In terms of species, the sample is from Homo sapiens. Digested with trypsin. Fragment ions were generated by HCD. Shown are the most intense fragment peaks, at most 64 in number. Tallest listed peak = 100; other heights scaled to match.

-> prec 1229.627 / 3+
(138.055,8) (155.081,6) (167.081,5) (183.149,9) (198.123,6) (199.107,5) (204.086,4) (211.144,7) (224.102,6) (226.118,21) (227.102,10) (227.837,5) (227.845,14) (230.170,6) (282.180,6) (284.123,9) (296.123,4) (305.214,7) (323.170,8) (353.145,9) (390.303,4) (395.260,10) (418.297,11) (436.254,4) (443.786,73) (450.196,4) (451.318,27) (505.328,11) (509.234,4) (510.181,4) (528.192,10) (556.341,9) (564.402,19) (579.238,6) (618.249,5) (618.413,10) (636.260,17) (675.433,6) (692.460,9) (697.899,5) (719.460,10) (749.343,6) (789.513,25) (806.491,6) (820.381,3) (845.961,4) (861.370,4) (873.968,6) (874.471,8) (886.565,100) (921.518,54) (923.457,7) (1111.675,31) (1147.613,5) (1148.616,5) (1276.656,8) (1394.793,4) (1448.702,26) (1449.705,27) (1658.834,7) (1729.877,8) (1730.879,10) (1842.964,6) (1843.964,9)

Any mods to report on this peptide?
Reportable modification: yes; a TMTpro tag on the N-terminus, phosphorylation on S19 and a TMTpro tag on K29.

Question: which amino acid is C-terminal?
Lysine, symbol K.

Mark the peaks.
886.565 y5; 443.786 y5++; 921.518 b6; 1111.675 y7; 451.318 y1; 1449.705 b11 isotope; 1448.702 b11; 789.513 y4; 226.118 PQ internal; 564.402 y2; 418.297 b1; 505.328 b2; 395.260 y4++; 618.413 b3; 1730.879 b14 isotope; 719.460 b4; 227.102 PE internal; 528.192 PEEGD internal; 556.341 y7++; 692.460 y3; 183.149 PL-CO internal; 1843.964 b15 isotope; 284.123 GPE internal; 1729.877 b14; 323.170 PQP internal; 1276.656 b9; 874.471 y14-H3PO4++ isotope; 211.144 PL internal; 305.214 whole tag; 1658.834 b13; 873.968 y14-H3PO4++; 1842.964 b15; 806.491 b5; 155.081 GP internal; 282.180 PLA internal; 198.123 PQ-CO internal; 675.433 y3-NH3; 199.107 PE-CO internal; 697.899 y10++; 1148.616 b8 isotope; 1147.613 b8; 390.303 a1; 436.254 PPQL internal; 509.234 PGEPQ internal; 1394.793 y10

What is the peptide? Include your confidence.
[TMTpro]-LSLTSDPEEGDPLALGPES[Phospho]PGEPQPPQLK[TMTpro] (near certain, 99%)

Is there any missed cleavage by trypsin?
No, none.

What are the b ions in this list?
b1, b2, b3, b4, b5, b6, b8, b9, b11, b13, b14 and b15.